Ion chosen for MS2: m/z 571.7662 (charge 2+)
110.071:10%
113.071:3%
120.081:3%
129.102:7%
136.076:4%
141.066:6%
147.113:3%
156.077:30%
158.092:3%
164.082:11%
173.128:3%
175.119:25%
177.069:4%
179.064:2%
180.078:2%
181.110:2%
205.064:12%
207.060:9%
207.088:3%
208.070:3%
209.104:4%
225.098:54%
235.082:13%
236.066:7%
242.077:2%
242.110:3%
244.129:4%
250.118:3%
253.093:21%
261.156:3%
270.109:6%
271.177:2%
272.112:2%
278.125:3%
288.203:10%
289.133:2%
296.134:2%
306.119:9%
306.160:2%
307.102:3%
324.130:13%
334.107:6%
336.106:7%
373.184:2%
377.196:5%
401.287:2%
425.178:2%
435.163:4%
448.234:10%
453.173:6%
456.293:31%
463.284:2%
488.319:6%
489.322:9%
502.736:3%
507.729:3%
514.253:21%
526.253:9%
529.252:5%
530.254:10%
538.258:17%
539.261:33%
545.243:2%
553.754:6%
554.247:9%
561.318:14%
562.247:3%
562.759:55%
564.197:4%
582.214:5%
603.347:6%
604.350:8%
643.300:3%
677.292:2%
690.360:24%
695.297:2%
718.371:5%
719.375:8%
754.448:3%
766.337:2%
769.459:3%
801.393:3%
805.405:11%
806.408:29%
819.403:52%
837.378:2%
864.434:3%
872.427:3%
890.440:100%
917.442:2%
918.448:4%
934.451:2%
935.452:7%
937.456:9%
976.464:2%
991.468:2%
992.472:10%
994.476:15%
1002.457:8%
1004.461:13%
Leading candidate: N(+0.98)HAEELAAMR
How sure: 99%
Mods: deamidation on N1 | Elemental formula: C46H75N15O17S | Precursor error: -0.7 ppm | Share of listed intensity explained: 51% | Cleavages seen: 9 of 9 | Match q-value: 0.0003 | Residues whose order the peaks leave open: none
Fragment ions: 175.119 y1, 306.160 y2, 377.196 y3, 448.234 y4, 561.318 y5, 690.360 y6, 819.403 y7, 890.440 y8, 514.253 y9²⁺, 253.093 b2, 324.130 b3, 453.173 b4, 582.214 b5, 695.297 b6, 766.337 b7, 837.378 b8, 158.092 y1-NH3, 289.133 y2-NH3, 801.393 y7-H2O, 872.427 y8-H2O, 235.082 b2-H2O, 236.066 b2-NH3, 306.119 b3-H2O, 307.102 b3-NH3, 435.163 b4-H2O, 677.292 b6-H2O, 225.098 a2, 296.134 a3, 425.178 a4, 562.759 precursor-H2O²⁺, 209.104 internal HA, 110.071 H immonium

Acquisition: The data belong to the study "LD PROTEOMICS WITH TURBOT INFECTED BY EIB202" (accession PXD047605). Sample from Scophthalmus maximus. Sample details: material: liver lipid droplets; time: 48 hours post-injection; treatment: PBS injection (control). The protease here was trypsin. Instrument and fragmentation method: Q Exactive HF, HCD.